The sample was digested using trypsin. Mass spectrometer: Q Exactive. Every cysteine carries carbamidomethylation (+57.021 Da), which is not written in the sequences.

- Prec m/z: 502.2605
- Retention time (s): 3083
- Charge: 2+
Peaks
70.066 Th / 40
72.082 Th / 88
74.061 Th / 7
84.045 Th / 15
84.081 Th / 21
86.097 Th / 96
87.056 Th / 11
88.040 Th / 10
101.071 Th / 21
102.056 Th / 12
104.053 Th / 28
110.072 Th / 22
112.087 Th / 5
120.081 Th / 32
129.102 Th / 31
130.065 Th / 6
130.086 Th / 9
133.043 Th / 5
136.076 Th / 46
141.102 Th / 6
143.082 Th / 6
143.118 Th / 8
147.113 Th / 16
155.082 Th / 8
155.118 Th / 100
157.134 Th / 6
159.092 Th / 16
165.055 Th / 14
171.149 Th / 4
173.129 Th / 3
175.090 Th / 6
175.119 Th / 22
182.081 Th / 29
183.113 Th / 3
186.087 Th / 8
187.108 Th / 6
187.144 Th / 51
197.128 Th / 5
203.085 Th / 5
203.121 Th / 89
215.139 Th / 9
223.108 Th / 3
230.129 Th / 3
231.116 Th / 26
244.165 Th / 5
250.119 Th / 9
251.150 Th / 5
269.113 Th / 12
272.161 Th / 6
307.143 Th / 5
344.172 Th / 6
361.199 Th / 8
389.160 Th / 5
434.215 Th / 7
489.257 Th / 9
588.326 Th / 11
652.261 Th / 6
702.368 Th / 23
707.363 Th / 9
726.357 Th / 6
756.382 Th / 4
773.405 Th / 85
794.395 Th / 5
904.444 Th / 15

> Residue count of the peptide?
Residues: 8.

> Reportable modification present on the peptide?
No modifications to list.

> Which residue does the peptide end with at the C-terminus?
R, arginine.

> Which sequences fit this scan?
VMANVQWR (confident)

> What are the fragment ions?
- immonium V, 72.082
- immonium Q-NH3, 84.045
- immonium N, 87.056
- immonium Q, 101.071
- immonium M, 104.053
- immonium R-NH3, 112.087
- immonium W, 159.092
- y1, 175.119
- a2, 203.121
- b2, 231.116
- y2-NH3, 344.172
- y2, 361.199
- y3, 489.257
- y4, 588.326
- y5, 702.368
- y6-NH3, 756.382
- y6, 773.405
- y7, 904.444

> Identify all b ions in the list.
b2.

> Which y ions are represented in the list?
y1, y2, y3, y4, y5, y6 and y7.

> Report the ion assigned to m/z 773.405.
Ion y6 is the peak at m/z 773.405: the last 6 residues (ANVQWR), charge 1+.